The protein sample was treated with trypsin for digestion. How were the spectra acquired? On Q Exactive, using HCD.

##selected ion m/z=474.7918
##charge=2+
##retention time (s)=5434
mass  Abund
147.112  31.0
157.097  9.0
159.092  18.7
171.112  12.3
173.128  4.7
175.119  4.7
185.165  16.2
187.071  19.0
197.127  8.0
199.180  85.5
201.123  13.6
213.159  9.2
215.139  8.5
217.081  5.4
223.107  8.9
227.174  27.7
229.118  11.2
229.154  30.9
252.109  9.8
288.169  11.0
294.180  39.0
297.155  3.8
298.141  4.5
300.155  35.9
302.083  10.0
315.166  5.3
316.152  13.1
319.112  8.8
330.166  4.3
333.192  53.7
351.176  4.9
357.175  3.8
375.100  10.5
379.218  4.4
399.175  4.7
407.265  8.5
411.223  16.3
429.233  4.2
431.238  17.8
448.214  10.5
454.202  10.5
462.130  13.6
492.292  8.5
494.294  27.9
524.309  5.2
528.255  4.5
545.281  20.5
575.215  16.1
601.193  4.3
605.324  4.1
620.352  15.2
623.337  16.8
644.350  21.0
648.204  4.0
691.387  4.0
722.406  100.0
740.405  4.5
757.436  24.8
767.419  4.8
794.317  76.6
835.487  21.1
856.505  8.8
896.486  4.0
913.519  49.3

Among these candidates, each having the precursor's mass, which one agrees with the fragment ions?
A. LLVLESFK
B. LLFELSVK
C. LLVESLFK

LLVESLFK, listed as C. Compare the matched b and y ions: 6 for A, 5 for B and 8 for C.

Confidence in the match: 0.99
Annotated peaks:
y1: 147.112
a2: 199.180
b2: 227.174
y2: 294.180
int. ESL: 330.166
y3: 407.265
int. LVES: 429.233
y4: 494.294
b5-H2O: 524.309
y5-H2O: 605.324
y5: 623.337
y6: 722.406
y7: 835.487
Probably mixed in: IGELVGVLVNHFK (3+), giving b2 171.112, b3 300.155, y3 431.238, y4 545.281, y5 644.350, y6 757.436, y7 856.505, y8 913.519